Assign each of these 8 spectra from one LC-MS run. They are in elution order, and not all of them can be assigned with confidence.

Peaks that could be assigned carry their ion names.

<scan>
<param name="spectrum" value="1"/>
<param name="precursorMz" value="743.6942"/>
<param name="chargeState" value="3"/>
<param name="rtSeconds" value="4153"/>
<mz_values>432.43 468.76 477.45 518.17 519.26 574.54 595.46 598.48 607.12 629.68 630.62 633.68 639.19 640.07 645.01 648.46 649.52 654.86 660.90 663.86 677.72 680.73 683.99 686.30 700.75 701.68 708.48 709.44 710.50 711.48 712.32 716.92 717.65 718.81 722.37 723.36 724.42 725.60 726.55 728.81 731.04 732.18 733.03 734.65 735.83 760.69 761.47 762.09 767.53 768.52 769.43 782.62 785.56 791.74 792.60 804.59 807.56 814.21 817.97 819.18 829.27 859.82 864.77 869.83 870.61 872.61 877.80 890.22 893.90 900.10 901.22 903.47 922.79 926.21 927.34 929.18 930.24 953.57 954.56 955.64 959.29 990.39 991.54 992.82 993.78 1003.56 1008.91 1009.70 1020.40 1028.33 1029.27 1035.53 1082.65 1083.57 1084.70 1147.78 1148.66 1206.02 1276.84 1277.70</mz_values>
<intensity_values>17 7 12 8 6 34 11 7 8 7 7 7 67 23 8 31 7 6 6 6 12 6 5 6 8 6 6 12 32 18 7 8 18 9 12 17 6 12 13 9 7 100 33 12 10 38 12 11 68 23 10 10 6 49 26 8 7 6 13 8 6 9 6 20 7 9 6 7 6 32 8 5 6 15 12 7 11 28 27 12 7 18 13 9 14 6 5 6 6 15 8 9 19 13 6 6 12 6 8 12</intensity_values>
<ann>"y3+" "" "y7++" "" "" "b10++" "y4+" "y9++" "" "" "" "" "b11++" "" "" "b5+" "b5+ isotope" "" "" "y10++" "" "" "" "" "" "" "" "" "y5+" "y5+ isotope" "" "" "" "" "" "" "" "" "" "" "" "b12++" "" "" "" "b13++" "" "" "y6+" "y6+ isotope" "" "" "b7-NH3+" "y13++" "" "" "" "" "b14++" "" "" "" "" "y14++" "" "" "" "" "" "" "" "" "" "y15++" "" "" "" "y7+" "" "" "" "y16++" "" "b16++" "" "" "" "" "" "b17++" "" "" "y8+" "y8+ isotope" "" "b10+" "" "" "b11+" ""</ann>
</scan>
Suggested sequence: SYQLRPGTMIEWGN[+0.9840]YWAR
ID confidence: 0.95
Mods: deamidation on N14
Theoretical neutral mass: 2228.0473 Da
Species: Mus musculus

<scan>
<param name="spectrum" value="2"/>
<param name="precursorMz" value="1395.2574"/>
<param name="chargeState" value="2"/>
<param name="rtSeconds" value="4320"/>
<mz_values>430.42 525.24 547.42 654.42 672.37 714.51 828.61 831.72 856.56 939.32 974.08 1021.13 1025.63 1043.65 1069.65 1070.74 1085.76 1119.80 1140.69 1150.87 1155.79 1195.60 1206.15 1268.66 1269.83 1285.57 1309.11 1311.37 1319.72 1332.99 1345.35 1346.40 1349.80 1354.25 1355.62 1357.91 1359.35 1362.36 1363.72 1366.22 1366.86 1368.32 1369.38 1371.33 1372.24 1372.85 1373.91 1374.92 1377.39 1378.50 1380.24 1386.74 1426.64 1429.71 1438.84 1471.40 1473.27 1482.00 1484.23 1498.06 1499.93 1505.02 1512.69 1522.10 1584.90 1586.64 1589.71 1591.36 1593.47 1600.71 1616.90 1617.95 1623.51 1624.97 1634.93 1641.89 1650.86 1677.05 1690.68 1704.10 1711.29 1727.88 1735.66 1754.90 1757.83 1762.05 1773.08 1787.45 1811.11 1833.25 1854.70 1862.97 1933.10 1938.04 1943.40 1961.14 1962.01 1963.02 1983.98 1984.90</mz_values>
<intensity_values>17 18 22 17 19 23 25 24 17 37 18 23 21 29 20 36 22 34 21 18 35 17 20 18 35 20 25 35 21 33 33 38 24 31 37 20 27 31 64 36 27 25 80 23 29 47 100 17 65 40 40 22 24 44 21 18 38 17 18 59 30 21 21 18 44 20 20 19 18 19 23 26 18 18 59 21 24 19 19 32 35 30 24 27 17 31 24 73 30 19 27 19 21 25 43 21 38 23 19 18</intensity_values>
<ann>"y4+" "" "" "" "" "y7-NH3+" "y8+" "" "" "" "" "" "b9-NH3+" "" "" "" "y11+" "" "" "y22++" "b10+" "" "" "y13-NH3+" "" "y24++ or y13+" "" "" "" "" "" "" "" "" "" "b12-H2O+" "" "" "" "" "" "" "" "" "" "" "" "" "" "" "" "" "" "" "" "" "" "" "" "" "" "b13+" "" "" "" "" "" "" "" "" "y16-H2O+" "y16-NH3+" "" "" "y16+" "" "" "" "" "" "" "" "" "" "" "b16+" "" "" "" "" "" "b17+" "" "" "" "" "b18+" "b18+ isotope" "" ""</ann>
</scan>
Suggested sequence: YGIRPENVIIYGQ[+0.9840]SIGTVPSVDLAAR
ID confidence: 0.35
Competing matches: something unlisted [0.65]

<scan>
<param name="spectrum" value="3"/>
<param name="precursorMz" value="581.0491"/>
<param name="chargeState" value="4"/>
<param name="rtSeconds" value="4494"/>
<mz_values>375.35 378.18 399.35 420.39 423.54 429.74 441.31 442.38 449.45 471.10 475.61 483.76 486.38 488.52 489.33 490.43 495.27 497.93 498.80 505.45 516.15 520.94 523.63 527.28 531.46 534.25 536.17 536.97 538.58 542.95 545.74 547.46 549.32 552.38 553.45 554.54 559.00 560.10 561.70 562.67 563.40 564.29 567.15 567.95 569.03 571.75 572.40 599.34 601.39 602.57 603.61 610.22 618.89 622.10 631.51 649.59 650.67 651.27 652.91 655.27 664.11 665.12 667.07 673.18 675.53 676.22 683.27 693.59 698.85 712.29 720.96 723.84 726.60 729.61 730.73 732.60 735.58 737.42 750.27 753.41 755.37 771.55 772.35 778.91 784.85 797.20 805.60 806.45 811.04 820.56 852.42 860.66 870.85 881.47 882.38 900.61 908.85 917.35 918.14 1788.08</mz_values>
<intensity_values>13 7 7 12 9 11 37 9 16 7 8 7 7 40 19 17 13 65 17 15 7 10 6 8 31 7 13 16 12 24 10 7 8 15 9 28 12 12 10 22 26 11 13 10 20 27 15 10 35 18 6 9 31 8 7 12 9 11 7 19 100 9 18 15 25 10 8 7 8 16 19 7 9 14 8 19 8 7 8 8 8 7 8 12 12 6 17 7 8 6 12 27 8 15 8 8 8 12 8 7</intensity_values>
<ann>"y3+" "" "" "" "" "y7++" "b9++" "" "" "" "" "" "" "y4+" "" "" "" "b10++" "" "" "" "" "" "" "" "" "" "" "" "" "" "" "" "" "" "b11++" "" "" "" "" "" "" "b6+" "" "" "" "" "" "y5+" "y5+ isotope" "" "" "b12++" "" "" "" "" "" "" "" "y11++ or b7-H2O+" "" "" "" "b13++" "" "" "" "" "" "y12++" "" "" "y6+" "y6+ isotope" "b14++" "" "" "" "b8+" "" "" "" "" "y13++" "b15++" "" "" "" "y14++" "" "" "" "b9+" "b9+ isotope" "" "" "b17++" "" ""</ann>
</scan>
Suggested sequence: N[+0.9840]GGHEADAQILELNQ[+0.9840]QLLDLK
ID confidence: 0.35
Competing matches: N[+0.9840]GGHEADAQILELN[+0.9840]QQLLDLK [0.30]; N[+0.9840]GGHEADAQILELNQQLLDLK selected as M+1 [0.15]; N[+0.9840]GGHEADAQILELNQQ[+0.9840]LLDLK [0.10]
Species: Mus musculus

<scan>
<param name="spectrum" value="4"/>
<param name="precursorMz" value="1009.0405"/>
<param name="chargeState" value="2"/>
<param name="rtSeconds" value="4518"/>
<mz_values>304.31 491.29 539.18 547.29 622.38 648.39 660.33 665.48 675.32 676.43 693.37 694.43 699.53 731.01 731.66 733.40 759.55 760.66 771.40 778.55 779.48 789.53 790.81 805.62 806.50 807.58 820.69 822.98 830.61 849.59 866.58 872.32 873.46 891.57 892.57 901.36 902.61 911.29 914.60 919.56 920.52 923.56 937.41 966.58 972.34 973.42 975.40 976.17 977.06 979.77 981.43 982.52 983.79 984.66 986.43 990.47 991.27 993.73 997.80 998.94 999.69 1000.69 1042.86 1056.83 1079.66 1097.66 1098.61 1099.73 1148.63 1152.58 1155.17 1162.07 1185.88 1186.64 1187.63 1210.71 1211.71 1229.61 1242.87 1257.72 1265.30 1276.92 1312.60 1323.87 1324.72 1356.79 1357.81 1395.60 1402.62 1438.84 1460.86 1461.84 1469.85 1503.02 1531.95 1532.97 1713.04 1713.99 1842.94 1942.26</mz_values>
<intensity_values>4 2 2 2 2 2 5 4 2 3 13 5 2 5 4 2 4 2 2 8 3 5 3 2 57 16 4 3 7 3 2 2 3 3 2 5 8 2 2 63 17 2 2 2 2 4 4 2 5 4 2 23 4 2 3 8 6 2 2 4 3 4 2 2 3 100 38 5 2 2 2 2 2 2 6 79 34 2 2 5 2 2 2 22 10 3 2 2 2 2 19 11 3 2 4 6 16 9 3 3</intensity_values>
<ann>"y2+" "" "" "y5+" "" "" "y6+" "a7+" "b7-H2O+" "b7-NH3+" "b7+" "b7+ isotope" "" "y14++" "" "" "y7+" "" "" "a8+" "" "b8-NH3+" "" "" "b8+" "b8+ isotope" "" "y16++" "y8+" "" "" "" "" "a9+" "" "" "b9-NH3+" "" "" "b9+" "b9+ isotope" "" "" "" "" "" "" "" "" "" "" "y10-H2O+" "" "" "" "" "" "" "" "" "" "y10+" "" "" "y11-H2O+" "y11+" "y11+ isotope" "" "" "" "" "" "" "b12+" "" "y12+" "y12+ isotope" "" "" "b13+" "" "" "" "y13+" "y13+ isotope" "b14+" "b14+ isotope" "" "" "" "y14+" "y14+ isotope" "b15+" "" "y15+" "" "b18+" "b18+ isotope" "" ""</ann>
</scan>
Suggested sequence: GNAELAHILPGLAVLGADER selected as M+1
ID confidence: 0.99
Mods: none
Theoretical neutral mass: 2015.0800 Da
Species: Mus musculus

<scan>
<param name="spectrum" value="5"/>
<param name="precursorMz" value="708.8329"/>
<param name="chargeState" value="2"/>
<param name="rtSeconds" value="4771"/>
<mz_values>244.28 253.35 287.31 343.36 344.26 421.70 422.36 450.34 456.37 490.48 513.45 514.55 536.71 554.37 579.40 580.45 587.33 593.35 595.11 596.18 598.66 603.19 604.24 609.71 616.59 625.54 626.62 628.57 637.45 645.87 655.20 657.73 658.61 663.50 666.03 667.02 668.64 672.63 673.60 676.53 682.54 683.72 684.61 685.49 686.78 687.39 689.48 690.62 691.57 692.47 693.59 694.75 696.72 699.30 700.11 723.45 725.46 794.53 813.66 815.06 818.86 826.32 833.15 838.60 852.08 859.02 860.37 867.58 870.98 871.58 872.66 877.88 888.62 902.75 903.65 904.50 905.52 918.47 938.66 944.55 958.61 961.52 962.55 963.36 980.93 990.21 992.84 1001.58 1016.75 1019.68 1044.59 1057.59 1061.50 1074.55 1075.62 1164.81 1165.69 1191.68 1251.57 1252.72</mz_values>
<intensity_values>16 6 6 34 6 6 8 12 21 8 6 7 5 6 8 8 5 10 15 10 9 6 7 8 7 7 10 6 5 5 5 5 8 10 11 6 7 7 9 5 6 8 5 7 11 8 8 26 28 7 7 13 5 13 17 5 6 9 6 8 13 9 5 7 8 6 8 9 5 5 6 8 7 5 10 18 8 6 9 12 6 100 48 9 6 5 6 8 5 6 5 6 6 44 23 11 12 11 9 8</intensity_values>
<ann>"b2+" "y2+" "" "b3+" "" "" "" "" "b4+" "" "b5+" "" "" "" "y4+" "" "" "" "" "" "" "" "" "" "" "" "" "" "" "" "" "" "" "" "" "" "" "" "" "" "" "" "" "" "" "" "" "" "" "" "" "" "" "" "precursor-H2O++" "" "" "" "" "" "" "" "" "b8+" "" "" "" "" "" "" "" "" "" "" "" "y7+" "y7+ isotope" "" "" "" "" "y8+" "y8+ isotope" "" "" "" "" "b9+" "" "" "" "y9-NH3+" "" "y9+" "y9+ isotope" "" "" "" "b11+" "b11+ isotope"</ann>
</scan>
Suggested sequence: GWVLGPNNYYSF
ID confidence: 0.99
Mods: none
Theoretical neutral mass: 1415.6510 Da
Species: Mus musculus
Peptide ends: one end was not made by the enzyme

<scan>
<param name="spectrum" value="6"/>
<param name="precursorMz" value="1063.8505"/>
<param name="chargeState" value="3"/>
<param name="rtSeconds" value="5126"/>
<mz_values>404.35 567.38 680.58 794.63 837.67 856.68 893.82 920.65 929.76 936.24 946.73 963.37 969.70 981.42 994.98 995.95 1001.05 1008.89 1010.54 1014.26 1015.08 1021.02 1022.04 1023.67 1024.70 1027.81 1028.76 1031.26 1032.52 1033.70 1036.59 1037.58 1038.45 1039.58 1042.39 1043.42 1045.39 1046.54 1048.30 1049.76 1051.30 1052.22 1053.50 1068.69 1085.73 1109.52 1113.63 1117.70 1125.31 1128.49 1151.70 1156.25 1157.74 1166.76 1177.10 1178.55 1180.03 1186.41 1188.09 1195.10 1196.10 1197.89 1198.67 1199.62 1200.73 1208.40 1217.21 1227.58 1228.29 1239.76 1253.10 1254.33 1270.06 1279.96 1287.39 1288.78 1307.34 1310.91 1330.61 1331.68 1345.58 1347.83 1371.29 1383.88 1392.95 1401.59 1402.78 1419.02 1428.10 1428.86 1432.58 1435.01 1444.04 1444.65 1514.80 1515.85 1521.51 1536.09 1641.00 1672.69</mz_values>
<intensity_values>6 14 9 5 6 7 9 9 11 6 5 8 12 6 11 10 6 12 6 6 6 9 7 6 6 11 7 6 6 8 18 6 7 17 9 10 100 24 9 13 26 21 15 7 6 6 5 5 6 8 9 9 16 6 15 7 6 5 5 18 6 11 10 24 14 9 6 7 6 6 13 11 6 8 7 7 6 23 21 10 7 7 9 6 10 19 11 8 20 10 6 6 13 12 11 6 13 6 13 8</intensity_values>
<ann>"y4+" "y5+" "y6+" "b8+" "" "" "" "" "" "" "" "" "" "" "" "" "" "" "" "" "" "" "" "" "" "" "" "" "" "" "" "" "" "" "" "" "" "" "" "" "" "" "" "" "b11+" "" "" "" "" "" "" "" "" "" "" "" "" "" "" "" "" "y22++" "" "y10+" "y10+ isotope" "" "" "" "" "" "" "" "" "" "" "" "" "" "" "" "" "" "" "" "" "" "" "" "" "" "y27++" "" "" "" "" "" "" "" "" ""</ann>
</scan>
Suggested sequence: KPVIAAVN[+0.9840]GYALGGGC[+57.0215]ELAM[+15.9949]MC[+57.0215]DIIYAGEK selected as M+1
ID confidence: 0.40
Competing matches: KP[+15.9949]VIAAVNGYALGGGC[+57.0215]ELAMMC[+57.0215]DIIYAGEK selected as M+2 [0.25]; KPVIAAVNGYALGGGC[+57.0215]ELAM[+15.9949]MC[+57.0215]DIIYAGEK selected as M+2 [0.25]
Species: Mus musculus

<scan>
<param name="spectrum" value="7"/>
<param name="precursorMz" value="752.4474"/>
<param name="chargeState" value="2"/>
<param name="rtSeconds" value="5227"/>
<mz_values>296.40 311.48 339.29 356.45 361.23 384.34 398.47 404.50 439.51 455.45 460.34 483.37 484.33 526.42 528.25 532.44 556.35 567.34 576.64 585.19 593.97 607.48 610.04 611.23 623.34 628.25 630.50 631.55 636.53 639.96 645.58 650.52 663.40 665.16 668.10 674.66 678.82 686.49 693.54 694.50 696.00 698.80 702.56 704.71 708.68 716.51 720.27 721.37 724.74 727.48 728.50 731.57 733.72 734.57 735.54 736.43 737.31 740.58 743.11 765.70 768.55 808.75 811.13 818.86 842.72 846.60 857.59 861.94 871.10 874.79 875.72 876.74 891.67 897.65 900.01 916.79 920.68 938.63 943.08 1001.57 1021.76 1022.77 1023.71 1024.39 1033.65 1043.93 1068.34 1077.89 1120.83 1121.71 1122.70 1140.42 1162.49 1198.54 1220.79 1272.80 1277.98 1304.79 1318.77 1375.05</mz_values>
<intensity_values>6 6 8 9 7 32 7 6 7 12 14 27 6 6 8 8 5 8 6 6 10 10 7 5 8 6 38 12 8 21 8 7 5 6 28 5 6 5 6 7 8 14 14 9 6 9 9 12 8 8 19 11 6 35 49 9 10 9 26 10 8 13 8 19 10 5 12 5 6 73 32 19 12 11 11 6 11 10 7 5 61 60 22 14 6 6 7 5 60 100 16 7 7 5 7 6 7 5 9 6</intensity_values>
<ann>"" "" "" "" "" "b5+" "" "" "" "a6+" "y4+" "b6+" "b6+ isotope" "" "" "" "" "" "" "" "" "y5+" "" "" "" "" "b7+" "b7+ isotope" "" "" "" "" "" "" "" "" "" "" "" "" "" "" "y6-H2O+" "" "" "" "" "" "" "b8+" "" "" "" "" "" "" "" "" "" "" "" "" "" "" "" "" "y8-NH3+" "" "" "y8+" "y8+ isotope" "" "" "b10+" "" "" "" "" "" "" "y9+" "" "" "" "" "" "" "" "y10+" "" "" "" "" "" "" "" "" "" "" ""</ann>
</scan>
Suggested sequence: VAGGVVFPGLFLLSK
ID confidence: 0.99
Mods: none
Theoretical neutral mass: 1502.8861 Da
Species: Mus musculus
Peptide ends: one end was not made by the enzyme

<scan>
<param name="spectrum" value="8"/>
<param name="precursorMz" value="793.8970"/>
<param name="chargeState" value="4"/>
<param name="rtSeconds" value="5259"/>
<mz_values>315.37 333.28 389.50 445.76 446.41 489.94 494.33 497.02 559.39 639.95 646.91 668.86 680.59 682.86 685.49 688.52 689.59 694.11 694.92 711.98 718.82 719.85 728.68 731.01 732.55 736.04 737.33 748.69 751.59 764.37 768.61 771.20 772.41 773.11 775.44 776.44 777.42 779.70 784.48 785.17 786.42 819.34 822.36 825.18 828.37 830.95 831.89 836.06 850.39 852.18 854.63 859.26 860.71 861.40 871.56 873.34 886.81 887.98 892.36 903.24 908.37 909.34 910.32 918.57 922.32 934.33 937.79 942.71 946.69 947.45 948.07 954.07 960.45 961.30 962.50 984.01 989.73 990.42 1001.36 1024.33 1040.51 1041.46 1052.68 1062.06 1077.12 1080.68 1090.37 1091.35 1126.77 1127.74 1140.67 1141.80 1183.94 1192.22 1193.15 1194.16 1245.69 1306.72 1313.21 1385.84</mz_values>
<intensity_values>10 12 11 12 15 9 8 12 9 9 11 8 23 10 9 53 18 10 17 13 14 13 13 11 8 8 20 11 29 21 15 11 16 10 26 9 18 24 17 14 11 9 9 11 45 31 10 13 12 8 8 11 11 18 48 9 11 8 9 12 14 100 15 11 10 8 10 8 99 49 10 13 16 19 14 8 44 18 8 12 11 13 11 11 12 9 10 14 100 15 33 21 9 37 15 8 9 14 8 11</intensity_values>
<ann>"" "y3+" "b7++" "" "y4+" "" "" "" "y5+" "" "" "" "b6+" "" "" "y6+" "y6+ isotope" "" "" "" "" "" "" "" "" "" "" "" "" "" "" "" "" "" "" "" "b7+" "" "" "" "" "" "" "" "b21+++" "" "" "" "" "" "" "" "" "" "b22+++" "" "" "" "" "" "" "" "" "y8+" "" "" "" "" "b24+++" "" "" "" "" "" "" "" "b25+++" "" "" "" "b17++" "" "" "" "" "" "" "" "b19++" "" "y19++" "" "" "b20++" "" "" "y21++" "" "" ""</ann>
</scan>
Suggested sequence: RPVVVEPISDEDWHLFC[+57.0215]GDMVEILEGK selected as M+3
ID confidence: 0.99
Mods: carbamidomethylation on C17
Theoretical neutral mass: 3168.5260 Da
Species: Mus musculus

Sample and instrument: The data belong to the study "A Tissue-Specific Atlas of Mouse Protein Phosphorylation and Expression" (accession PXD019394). organism=Mus musculus. Tissue protein extracts separated by SDS-PAGE (65 µg), gel slices digested in-gel with trypsin; phosphopeptides enriched by SCX fractionation and IMAC; LC-MS/MS on LTQ-Velos-Orbitrap. Protein cleavage by trypsin. MS2 fragmentation method: CID. Expect fragment mass errors of up to 0.5 m/z.